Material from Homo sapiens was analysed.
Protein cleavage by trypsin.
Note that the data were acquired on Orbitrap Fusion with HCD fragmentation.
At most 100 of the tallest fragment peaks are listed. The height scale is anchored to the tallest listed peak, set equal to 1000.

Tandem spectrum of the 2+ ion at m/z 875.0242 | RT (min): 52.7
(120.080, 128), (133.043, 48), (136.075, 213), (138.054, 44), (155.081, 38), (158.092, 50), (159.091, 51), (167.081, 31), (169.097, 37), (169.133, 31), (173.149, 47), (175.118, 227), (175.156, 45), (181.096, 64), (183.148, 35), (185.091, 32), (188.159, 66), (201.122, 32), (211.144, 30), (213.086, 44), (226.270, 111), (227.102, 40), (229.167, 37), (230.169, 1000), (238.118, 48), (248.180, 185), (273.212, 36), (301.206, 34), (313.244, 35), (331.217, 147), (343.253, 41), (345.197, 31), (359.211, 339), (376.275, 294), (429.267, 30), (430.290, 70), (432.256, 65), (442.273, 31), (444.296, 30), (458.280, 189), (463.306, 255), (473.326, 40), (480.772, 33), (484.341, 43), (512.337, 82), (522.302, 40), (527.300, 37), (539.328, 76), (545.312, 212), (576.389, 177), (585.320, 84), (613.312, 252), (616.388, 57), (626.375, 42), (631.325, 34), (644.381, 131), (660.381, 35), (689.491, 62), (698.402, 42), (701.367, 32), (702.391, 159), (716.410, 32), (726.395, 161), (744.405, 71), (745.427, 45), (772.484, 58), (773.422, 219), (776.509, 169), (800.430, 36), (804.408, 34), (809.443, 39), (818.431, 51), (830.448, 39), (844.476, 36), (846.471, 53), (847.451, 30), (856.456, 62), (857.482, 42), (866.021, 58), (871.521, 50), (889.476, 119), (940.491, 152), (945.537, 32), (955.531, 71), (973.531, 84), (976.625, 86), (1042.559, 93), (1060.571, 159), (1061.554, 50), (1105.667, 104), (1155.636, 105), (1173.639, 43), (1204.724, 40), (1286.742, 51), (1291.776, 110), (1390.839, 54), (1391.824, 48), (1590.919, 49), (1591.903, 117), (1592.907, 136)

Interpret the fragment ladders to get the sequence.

Precursor record: m/z 875.0242 | charge 2+ | neutral mass 1748.034 Da.

y ions read from the C-terminal end; the starting point is water plus a proton (19.018):
y1 376.275: +357.257 = K(+229.16)
y2 463.306: +87.031 = S
y3 576.389: +113.083 = L/I
y5 776.509: +200.120 = tentatively L/I + S, or T + V, order unknown
y7 976.625: +200.116 = tentatively L/I + S, or T + V, order unknown
y8 1105.667: +129.042 = E
y9 1204.724: +99.057 = V
y11 1390.839: +186.115 = tentatively S + V, order unknown
Last y ion to whole peptide (MH+): 358.20 = E with the terminal +229.16

b ions, from the N-terminus, starting at a proton (1.007):
b1 359.211: +358.204 = E with the terminal +229.16
b2 458.280: +99.069 = V
b3 545.312: +87.032 = S
b4 644.381: +99.069 = V
b5 773.422: +129.041 = E
b7 973.531: +200.109 = tentatively L/I + S, or T + V, order unknown
b8 1060.571: +87.040 = S
b9 1173.639: +113.068 = L/I
b10 1286.742: +113.103 = L/I
What is left from the last b ion to MH+ less water: 444.29 = tentatively K(+229.16) + S, order unknown

Putting the steps together: (tmt)-EVSVE<gap 200.109>SLLSK(tmt). This is not a full sequence. Read L as L or I.

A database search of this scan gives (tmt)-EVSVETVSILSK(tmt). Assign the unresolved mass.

200.109: TV, 200.116 by calculation
Calculated mass 1748.034 Da; observed 1748.034 Da.

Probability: 99%
Peaks accounted for:
mz,ion
376.275,y1
463.306,y2
576.389,y3
776.509,y5
976.625,y7
1105.667,y8
1204.724,y9
1291.776,y10
1390.839,y11
359.211,b1
458.280,b2
545.312,b3
644.381,b4
773.422,b5
973.531,b7
1060.571,b8
1173.639,b9
1286.742,b10
527.300,b3-H2O
626.375,b4-H2O
856.456,b6-H2O
955.531,b7-H2O
1042.559,b8-H2O
1155.636,b9-H2O
331.217,a1
430.290,a2
616.388,a4
745.427,a5
945.537,a7
866.021,p-H2O++
230.169,intact tag